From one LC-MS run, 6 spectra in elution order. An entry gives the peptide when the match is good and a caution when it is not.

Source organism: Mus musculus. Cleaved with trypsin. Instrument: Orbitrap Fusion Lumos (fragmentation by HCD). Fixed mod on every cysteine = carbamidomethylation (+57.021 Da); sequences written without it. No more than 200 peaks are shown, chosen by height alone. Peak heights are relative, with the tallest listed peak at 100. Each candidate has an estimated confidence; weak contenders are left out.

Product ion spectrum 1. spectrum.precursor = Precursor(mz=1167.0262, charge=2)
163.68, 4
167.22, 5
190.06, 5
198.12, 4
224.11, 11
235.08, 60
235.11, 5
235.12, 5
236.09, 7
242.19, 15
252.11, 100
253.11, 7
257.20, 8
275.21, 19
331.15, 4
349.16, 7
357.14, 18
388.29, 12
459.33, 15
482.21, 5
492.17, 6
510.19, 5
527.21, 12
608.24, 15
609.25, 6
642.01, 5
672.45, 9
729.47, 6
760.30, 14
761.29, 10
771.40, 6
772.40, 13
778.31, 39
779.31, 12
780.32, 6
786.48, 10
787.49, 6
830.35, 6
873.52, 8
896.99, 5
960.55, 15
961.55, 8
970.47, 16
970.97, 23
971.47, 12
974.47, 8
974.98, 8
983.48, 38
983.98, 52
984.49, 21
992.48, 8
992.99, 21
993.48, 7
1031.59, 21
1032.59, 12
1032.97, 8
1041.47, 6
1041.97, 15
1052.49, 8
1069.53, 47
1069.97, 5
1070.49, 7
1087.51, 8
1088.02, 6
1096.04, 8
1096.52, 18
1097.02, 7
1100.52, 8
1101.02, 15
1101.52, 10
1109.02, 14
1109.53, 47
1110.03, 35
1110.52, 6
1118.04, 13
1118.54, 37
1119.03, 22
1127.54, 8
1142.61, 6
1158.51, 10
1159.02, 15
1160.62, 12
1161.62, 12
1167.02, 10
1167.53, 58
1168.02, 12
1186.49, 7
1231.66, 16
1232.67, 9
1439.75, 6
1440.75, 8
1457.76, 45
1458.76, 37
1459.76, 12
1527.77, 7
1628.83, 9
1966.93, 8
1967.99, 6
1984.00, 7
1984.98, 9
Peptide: NHPGSDTS(+79.97)PEAEASSGGGGVALKK
How sure: 95%
Mass error: +2.0 ppm; From protein: Large neutral amino acids transporter small subunit 2 (Slc7a8, Q9QXW9); Residues whose order the peaks leave open: N1-H2, G4-D6, T7-S8, P9-E10, G18-V20
Ion assignments:
275.21  y2
388.29  y3
459.33  y4
672.45  y7
729.47  y8
786.48  y9
873.52  y10
960.55  y11
1031.59  y12
1160.62  y13
1231.66  y14
1457.76  y16
1041.47  y22²⁺
252.11  b2
349.16  b3
608.24  b6
257.20  y2-H2O
1142.61  y13-H2O
1439.75  y16-H2O
1440.75  y16-NH3
992.48  y22-H3PO4²⁺
1032.97  y22-NH3²⁺
235.08  b2-NH3
331.15  b3-H2O
778.31  b8-H3PO4
224.11  a2
1118.04  parent-H3PO4²⁺
1158.51  parent-NH3²⁺
1167.02  parent²⁺
235.12  internal-HP
242.19  internal-LK
357.14  internal-PGSD
236.09  b2-NH3+i
253.11  b2+i
609.25  b6+i
779.31  b8-H3PO4+i
780.32  b8-H3PO4+2i
961.55  y11+i
1032.59  y12+i
1159.02  parent-NH3²⁺+i
1161.62  y13+i
1232.67  y14+i
1458.76  y16+i
1459.76  y16+2i

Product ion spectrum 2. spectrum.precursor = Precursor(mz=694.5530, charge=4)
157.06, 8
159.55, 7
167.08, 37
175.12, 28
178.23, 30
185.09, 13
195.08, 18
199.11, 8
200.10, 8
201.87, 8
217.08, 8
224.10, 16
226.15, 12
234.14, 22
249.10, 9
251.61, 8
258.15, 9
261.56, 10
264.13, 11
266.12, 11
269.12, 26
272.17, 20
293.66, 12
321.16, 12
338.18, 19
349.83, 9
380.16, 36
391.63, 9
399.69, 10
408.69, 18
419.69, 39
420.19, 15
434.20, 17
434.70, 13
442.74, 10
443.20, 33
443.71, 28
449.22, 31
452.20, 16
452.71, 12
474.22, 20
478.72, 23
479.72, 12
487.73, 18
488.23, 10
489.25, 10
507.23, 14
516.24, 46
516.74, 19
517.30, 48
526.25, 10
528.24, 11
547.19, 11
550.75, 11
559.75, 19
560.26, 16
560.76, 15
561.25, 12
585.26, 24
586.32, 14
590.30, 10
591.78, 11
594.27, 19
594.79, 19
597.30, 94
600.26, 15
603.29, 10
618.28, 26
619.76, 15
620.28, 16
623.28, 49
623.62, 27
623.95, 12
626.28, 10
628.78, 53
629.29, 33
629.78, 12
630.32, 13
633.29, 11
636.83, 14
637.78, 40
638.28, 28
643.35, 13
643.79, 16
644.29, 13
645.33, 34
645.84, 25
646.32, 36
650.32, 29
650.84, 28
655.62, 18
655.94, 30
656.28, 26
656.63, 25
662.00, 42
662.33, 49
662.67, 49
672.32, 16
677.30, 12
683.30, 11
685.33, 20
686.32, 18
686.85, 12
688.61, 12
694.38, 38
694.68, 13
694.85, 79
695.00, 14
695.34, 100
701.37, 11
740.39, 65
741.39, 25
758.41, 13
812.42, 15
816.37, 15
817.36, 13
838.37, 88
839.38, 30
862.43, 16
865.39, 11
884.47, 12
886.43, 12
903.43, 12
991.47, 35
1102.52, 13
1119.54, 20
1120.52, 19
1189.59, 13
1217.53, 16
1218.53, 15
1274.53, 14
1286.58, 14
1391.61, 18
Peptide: GAHAHSGPTSAGSSSVPS(+79.97)PGQPGS(+79.97)PSVSK
How sure: 70%
Alternative assignments: GAHAHSGPTSAGSS(+79.97)SVPSPGQPGS(+79.97)PSVSK, 10%; GAHAHSGPTS(+79.97)AGSSSVPSPGQPGS(+79.97)PSVSK, 5%; GAHAHSGPTSAGS(+79.97)SSVPSPGQPGS(+79.97)PSVSK, 5%
From protein: Protein piccolo (Pclo, Q9QYX7)
Ion assignments, taking the likeliest candidate:
234.14  y2
517.30  y5
838.37  y8
419.69  y8²⁺
266.12  b3
474.22  b5
561.25  b6
618.28  b7
816.37  b9
408.69  b9²⁺
487.73  b11²⁺
516.24  b12²⁺
559.75  b13²⁺
586.32  y6-H3PO4
293.66  y6-H3PO4²⁺
643.35  y7-H3PO4
740.39  y8-H3PO4
1286.58  y13-H3PO4
643.79  y13-H3PO4²⁺
600.26  b7-H2O
399.69  b9-H2O²⁺
443.20  b10-H2O²⁺
478.72  b11-H2O²⁺
507.23  b12-H2O²⁺
550.75  b13-H2O²⁺
594.27  b14-H2O²⁺
637.78  b15-H2O²⁺
420.19  y8²⁺+i
443.71  b10-H2O²⁺+i
488.23  b11²⁺+i
516.74  b12²⁺+i
638.28  b15-H2O²⁺+i
741.39  y8-H3PO4+i
839.38  y8+i

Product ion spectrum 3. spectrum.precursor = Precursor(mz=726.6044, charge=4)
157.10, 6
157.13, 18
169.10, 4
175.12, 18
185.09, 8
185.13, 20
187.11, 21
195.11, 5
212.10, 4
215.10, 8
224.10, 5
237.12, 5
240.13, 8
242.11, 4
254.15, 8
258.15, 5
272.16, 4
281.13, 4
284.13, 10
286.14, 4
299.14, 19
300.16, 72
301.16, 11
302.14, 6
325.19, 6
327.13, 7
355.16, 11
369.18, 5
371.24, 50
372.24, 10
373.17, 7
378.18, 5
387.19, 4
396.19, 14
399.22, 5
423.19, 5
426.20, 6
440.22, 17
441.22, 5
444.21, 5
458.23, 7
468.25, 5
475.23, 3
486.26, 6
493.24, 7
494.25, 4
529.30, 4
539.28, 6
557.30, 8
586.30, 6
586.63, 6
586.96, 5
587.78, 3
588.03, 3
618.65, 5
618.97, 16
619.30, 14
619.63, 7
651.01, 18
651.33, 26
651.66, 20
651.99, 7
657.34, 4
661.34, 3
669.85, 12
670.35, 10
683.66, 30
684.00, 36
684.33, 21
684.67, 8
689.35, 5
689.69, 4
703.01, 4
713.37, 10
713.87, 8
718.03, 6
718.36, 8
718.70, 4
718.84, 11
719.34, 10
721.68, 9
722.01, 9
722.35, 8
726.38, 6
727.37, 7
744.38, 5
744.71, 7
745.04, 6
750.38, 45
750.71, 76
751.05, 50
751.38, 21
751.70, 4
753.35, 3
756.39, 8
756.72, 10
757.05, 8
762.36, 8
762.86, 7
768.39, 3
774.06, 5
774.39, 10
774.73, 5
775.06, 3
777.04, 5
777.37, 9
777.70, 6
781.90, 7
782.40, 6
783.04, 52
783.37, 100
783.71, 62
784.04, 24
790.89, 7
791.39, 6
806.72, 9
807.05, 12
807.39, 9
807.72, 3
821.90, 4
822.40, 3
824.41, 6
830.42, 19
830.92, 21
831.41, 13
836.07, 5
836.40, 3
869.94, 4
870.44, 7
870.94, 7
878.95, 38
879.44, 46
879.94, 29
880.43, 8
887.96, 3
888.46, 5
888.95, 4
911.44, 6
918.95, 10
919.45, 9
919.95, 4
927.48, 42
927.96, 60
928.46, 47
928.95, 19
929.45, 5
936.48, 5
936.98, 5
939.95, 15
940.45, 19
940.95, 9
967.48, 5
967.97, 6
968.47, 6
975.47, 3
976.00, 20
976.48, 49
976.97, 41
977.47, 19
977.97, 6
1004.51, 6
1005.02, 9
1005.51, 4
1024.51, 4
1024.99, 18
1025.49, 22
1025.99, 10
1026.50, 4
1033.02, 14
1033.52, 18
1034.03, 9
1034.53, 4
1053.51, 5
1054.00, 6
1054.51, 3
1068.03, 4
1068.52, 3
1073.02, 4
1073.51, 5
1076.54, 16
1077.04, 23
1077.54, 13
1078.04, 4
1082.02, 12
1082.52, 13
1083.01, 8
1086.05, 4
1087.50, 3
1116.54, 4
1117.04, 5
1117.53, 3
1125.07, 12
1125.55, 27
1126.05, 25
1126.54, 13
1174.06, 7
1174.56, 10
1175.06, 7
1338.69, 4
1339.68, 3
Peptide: LADVSAPSGGPPPPHSPYSGPPSRGS(+79.97)PVR
How sure: 45%
Alternative assignments: LADVSAPSGGPPPPHSPYS(+79.97)GPPSRGSPVR, 40%; LADVSAPSGGPPPPHSPYSGPPS(+79.97)RGSPVR, 10%
From protein: SRC kinase signaling inhibitor 1 (Srcin1, Q9QWI6)
Ion assignments, taking the likeliest candidate:
175.12  y1
371.24  y3
718.84  y13²⁺
762.36  y14²⁺
618.97  y17³⁺
1024.99  y19²⁺
683.66  y19³⁺
1053.51  y20²⁺
1082.02  y21²⁺
721.68  y21³⁺
1174.06  y23²⁺
783.04  y23³⁺
806.72  y24³⁺
185.13  b2
300.16  b3
399.22  b4
486.26  b5
557.30  b6
1338.69  y13-H3PO4
669.85  y13-H3PO4²⁺
713.37  y14-H3PO4²⁺
753.35  y14-H2O²⁺
781.90  y15-H3PO4²⁺
830.42  y16-H3PO4²⁺
878.95  y17-H3PO4²⁺
927.48  y18-H3PO4²⁺
976.00  y19-H3PO4²⁺
1004.51  y20-H3PO4²⁺
1033.02  y21-H3PO4²⁺
1073.02  y21-H2O²⁺
1076.54  y22-H3PO4²⁺
1125.07  y23-H3PO4²⁺
468.25  b5-H2O
539.28  b6-H2O
1024.51  b22-H2O²⁺
157.13  a2
272.16  a3
529.30  a6
968.47  parent³⁺
157.10  internal-PS-CO
169.10  internal-AP
185.09  internal-PS
187.11  internal-VS
195.11  internal-PP
212.10  internal-GGP
215.10  internal-DV
224.10  internal-PSG-H2O
240.13  internal-VSA-H2O
242.11  internal-PSG
258.15  internal-VSA
284.13  internal-DVS-H2O
286.14  internal-ADV
299.14  internal-PSGG
302.14  internal-DVS
373.17  internal-ADVS
396.19  internal-PSGGP
493.24  internal-PSGGPP
301.16  b3+i
372.24  y3+i
619.30  y17³⁺+i
619.63  y17³⁺+2i
670.35  y13-H3PO4²⁺+i
684.00  y19³⁺+i
684.33  y19³⁺+2i
684.67  y19³⁺+3i
713.87  y14-H3PO4²⁺+i
719.34  y13²⁺+i
722.01  y21³⁺+i
722.35  y21³⁺+2i
762.86  y14²⁺+i
782.40  y15-H3PO4²⁺+i
783.37  y23³⁺+i
783.71  y23³⁺+2i
784.04  y23³⁺+3i
807.05  y24³⁺+i
807.39  y24³⁺+2i
807.72  y24³⁺+3i
1005.02  y20-H3PO4²⁺+i
1005.51  y20-H3PO4²⁺+2i
1025.49  y19²⁺+i
1025.99  y19²⁺+2i
1026.50  y19²⁺+3i
1033.52  y21-H3PO4²⁺+i
1034.03  y21-H3PO4²⁺+2i
1034.53  y21-H3PO4²⁺+3i
1054.00  y20²⁺+i
1054.51  y20²⁺+2i
1077.04  y22-H3PO4²⁺+i
1077.54  y22-H3PO4²⁺+2i
1078.04  y22-H3PO4²⁺+3i
1082.52  y21²⁺+i
1083.01  y21²⁺+2i
1174.56  y23²⁺+i
1175.06  y23²⁺+2i

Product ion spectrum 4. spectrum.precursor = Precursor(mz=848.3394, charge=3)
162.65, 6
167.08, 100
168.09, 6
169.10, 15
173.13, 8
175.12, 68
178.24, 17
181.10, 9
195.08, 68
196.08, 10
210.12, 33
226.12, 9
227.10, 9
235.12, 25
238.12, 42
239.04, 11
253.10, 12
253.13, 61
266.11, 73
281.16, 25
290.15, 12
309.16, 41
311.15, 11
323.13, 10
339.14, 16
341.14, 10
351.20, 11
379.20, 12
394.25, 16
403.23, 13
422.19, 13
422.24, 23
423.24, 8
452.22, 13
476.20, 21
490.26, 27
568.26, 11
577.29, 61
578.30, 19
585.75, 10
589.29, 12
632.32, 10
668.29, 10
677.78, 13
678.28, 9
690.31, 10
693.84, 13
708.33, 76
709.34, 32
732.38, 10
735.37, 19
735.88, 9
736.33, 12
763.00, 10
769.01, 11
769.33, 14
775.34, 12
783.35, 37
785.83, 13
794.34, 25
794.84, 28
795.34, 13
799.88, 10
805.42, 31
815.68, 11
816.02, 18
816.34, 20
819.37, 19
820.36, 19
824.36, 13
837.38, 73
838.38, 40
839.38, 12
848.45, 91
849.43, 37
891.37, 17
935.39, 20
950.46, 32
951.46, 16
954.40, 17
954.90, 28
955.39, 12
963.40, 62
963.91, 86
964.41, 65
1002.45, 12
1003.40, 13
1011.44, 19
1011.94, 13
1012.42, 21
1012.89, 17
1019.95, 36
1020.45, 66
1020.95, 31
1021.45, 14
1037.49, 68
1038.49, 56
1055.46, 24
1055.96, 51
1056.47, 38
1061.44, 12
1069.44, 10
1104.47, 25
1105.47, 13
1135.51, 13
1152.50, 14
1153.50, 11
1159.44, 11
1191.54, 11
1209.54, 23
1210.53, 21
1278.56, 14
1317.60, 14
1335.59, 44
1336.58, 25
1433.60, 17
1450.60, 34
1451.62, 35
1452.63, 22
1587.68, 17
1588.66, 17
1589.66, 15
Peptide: AS(+79.97)PALGSGHHDGS(+79.97)GDSLEMSSLDR
How sure: 99%
Mass error: +5.1 ppm; Residues whose order the peaks leave open: A1-S2, P3-S13
Ion assignments:
175.12  y1
290.15  y2
403.23  y3
490.26  y4
577.29  y5
708.33  y6
837.38  y7
950.46  y8
1037.49  y9
1152.50  y10
1209.54  y11
239.04  b2
690.31  y6-H2O
819.37  y7-H2O
1020.45  y9-NH3
568.26  y10-NH3²⁺
1191.54  y11-H2O
1278.56  y12-H3PO4
1335.59  y13-H3PO4
668.29  y13-H3PO4²⁺
1450.60  y14-H3PO4
1587.68  y15-H3PO4
794.34  y15-H3PO4²⁺
891.37  y17-H3PO4²⁺
963.40  y19-H3PO4²⁺
1003.40  y19-H2O²⁺
1019.95  y20-H3PO4²⁺
1055.46  y21-H3PO4²⁺
238.12  b3-H3PO4
309.16  b4-H3PO4
422.24  b5-H3PO4
815.68  parent-H3PO4³⁺
169.10  internal-PA
339.14  internal-GSGH
578.30  y5+i
709.34  y6+i
794.84  y15-H3PO4²⁺+i
795.34  y15-H3PO4²⁺+2i
816.02  parent-H3PO4³⁺+i
816.34  parent-H3PO4³⁺+2i
838.38  y7+i
839.38  y7+2i
951.46  y8+i
963.91  y19-H3PO4²⁺+i
964.41  y19-H3PO4²⁺+2i
1021.45  y9-NH3+i
1038.49  y9+i
1055.96  y21-H3PO4²⁺+i
1056.47  y21-H3PO4²⁺+2i
1210.53  y11+i
1451.62  y14-H3PO4+i
1452.63  y14-H3PO4+2i

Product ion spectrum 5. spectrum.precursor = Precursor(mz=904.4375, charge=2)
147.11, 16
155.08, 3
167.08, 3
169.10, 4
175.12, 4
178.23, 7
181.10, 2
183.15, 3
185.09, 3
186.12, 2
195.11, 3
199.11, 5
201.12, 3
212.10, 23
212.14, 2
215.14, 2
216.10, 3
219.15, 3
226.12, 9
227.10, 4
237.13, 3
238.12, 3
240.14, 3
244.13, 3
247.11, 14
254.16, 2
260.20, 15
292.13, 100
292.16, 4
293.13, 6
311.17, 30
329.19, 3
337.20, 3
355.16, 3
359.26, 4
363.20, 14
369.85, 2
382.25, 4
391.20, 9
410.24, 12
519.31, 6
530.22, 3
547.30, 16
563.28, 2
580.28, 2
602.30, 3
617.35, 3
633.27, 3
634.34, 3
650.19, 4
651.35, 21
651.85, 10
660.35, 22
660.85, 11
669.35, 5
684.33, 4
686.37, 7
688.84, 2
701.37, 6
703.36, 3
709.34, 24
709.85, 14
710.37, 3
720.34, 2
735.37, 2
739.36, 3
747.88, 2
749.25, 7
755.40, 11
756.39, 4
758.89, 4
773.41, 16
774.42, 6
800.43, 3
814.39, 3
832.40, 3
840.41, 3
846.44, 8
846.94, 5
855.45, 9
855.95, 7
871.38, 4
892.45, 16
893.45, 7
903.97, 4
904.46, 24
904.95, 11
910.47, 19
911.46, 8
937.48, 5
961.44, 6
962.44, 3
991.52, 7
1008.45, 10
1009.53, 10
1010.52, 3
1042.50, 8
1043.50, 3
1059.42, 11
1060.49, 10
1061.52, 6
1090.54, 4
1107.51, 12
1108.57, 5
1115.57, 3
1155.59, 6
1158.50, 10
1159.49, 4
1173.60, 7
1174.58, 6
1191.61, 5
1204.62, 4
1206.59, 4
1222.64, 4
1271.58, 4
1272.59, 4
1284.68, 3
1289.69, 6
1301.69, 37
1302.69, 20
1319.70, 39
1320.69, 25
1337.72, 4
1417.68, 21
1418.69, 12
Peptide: SGFVPNVVHSS(+79.97)EEVIK
How sure: 85%
Alternative assignments: SGFVPNVVHS(+79.97)SEEVIK, 10%
Mass error: +2.8 ppm; From protein: Ras-related protein Rab-39B (Rab39b, Q8BHC1); Residues whose order the peaks leave open: S1-G2, P5-N6, S10-S11
Ion assignments, taking the likeliest candidate:
147.11  y1
260.20  y2
359.26  y3
617.35  y5
871.38  y7
1008.45  y8
1107.51  y9
1206.59  y10
1417.68  y12
709.34  y12²⁺
758.89  y13²⁺
832.40  y14²⁺
292.13  b3
391.20  b4
602.30  b6
701.37  b7
800.43  b8
937.48  b9
686.37  y6-H3PO4
773.41  y7-H3PO4
910.47  y8-H3PO4
1009.53  y9-H3PO4
1222.64  y11-H3PO4
1319.70  y12-H3PO4
660.35  y12-H3PO4²⁺
684.33  b7-NH3
363.20  a4
855.45  parent-H3PO4²⁺
212.10  internal-PN
237.13  internal-VH
311.17  internal-VPN
410.24  internal-VPNV
547.30  internal-PNVVH
634.34  internal-PNVVHS
293.13  b3+i
855.95  parent-H3PO4²⁺+i
911.46  y8-H3PO4+i
1010.52  y9-H3PO4+i
1418.69  y12+i

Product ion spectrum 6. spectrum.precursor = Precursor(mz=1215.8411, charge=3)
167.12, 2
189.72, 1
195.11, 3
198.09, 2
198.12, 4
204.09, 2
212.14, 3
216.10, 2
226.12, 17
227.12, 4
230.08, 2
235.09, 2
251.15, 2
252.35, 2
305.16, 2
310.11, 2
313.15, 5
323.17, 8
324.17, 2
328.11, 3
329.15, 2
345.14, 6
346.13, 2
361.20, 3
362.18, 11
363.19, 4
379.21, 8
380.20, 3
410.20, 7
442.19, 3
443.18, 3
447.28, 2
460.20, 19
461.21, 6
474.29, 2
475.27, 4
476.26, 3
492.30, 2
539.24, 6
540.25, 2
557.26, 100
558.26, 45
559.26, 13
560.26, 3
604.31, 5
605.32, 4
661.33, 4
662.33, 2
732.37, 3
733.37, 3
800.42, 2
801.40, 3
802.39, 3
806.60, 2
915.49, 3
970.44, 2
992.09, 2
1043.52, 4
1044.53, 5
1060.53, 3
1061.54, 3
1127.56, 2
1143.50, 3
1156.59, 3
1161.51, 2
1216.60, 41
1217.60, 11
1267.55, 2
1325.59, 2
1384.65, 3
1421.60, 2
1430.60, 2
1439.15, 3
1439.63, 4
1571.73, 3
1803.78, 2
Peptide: QLHIEGAS(+79.97)LELSDDDTESKTS(+79.97)DVNDTQPPQSE
How sure: 15%
Alternative assignments: QLHIEGAS(+79.97)LELSDDDTES(+79.97)KTSDVNDTQPPQSE, 10%; QLHIEGAS(+79.97)LELS(+79.97)DDDTESKTSDVNDTQPPQSE, 10%; QLHIEGAS(+79.97)LELSDDDTESKT(+79.97)SDVNDTQPPQSE, 5%
Ion assignments, taking the likeliest candidate:
235.09  y2
460.20  y4
557.26  y5
379.21  b3
492.30  b4
1430.60  b25²⁺
345.14  y3-H2O
442.19  y4-H2O
443.18  y4-NH3
539.24  y5-H2O
361.20  b3-H2O
362.18  b3-NH3
474.29  b4-H2O
475.27  b4-NH3
604.31  b5-NH3
661.33  b6-NH3
732.37  b7-NH3
167.12  internal-PP-CO
195.11  internal-PP
198.09  internal-QS-H2O
198.12  internal-QP-CO
216.10  internal-QS
226.12  internal-QP
230.08  internal-ND
251.15  internal-LH
313.15  internal-PQS
323.17  internal-QPP
329.15  internal-DVN
410.20  internal-PPQS
227.12  internal-QP+i
324.17  internal-QPP+i
461.21  y4+i
540.25  y5-H2O+i
558.26  y5+i
559.26  y5+2i
560.26  y5+3i
605.32  b5-NH3+i
662.33  b6-NH3+i